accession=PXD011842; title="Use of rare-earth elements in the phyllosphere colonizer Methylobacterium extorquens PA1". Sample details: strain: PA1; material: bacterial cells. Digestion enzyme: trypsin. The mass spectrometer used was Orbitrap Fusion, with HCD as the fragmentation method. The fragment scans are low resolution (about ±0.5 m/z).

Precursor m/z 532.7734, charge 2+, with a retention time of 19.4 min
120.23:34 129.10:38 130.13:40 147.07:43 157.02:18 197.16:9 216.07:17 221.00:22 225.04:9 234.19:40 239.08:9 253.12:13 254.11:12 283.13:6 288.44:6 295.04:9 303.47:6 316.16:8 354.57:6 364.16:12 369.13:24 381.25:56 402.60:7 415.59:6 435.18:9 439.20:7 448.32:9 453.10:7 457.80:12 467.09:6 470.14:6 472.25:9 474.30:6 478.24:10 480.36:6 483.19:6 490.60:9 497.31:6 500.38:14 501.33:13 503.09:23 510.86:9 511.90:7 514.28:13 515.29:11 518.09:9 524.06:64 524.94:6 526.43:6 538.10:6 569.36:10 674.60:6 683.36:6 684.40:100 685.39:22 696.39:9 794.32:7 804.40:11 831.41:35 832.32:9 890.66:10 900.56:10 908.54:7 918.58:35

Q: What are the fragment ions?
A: 147.07 = y1; 234.19 = y2; 381.25 = y3; 696.39 = y6; 908.54 = y8; 369.13 = b3; 470.14 = b4; 569.36 = b5; 684.40 = b6; 831.41 = b7; 918.58 = b8; 130.13 = y1-NH3; 216.07 = y2-H2O; 364.16 = y3-NH3; 478.24 = y4-H2O; 794.32 = y7-NH3; 453.10 = b4-NH3; 900.56 = b8-H2O; 129.10 = a1; 524.06 = parent-H2O++; 120.23 = immonium F; 685.39 = b6 isotope; 832.32 = b7 isotope

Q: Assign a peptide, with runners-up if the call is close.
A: RPDTVDFSK
Assignment confidence: firm, 99%
Next best: none found

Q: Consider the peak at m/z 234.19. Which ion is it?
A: Ion: y2. m/z: 234.19. Corresponds to the last 2 residues (SK), charge 1+.